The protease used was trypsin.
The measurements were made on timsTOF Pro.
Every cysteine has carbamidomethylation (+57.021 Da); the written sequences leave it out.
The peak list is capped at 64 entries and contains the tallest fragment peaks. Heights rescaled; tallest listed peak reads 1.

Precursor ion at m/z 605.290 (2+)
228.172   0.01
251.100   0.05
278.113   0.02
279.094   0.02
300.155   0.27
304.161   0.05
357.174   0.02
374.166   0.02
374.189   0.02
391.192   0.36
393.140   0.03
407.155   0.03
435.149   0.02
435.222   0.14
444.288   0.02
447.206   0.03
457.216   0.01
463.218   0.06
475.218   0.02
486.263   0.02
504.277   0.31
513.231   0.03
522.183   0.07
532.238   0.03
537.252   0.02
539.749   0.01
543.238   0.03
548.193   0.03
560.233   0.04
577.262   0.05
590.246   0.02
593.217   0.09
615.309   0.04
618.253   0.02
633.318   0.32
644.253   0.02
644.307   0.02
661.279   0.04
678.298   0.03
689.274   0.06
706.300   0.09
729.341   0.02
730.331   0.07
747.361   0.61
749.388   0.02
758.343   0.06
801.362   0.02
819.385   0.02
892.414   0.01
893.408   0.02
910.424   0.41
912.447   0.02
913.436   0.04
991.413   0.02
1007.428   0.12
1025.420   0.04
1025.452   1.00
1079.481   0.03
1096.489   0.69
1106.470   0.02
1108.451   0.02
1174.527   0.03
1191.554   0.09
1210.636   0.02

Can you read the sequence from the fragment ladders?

Since the precursor at m/z 605.290 has charge 2+, its neutral mass is 1208.565 Da.

y ladder from the C-terminus, baseline water + proton = 19.018:
y2 304.161: +285.143 = a gap that fits E + R, or V + W (order open)
y3 391.192: +87.031 = S
y4 504.277: +113.085 = L/I
y5 633.318: +129.041 = E
y6 747.361: +114.043 = N
y7 910.424: +163.063 = Y
y8 1025.452: +115.028 = D
y9 1096.489: +71.037 = A
Delta (MH+ - last y): 113.08 = L/I

b series, read from the N-terminus, starting from a proton (1.007):
b(n) 300.155: +299.148 = a gap that fits L/I + W (order open)
b(n) 463.218: +163.063 = Y
b(n) 577.262: +114.044 = N
b(n) 706.300: +129.038 = E
b(n) 819.385: +113.085 = L/I
From the last b ion to the whole peptide (MH+, less water): 372.18 = tentatively W + W

Partial sequence: LADYNELS[285.143 Da]. Each L may be isoleucine.

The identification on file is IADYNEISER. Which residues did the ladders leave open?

Gap 285.143 -> ER (285.144)
The whole peptide comes to 1208.567 Da, against 1208.565 measured.

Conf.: 0.99
Marked peaks:
internal YN 278.113
b3 300.155
y2 304.161
internal NEI 357.174
y3-NH3 374.166
y6 2+ 374.189
y3 391.192
internal DYN 393.140
internal YNE 407.155
a4 435.222
y7-NH3 2+ 447.206
b4 463.218
y4-H2O 486.263
y4 504.277
y8 2+ 513.231
internal DYNE 522.183
y9-H2O 2+ 539.749
b5-NH3 560.233
b5 577.262
y5-H2O 615.309
y5 633.318
b6-NH3 689.274
b6 706.300
y6-NH3 730.331
y6 747.361
b7 819.385
y7-H2O 892.414
y7-NH3 893.408
y7 910.424
y8 1025.452
y9 1096.489